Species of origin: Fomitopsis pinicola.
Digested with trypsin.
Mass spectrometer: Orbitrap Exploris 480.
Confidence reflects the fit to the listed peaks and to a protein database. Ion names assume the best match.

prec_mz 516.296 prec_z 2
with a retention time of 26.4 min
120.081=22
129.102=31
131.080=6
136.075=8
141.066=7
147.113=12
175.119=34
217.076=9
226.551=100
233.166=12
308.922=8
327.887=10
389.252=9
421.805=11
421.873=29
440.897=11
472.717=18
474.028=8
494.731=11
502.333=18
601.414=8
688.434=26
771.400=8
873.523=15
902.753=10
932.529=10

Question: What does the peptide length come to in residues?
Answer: A total of 10 residues.

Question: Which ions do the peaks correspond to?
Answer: 175.119 is y1 | 389.252 is y3 | 502.333 is y4 | 601.414 is y5 | 688.434 is y6 | 873.523 is y8 | 141.066 is b2-H2O | 131.080 is a2

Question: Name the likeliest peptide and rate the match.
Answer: GTGQSVILTR
Est. probability: 99%

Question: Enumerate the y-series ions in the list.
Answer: y1, y3, y4, y5, y6 and y8.

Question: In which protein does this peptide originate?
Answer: Association with the SNF1 complex (ASC) domain-containing protein (FOMPIDRAFT_1111732, S8G492, Fomitopsis schrenkii), residues 181 to 190.

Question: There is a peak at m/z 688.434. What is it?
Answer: Identity of m/z 688.434: y6 - the last 6 residues (SVILTR), charge 1+.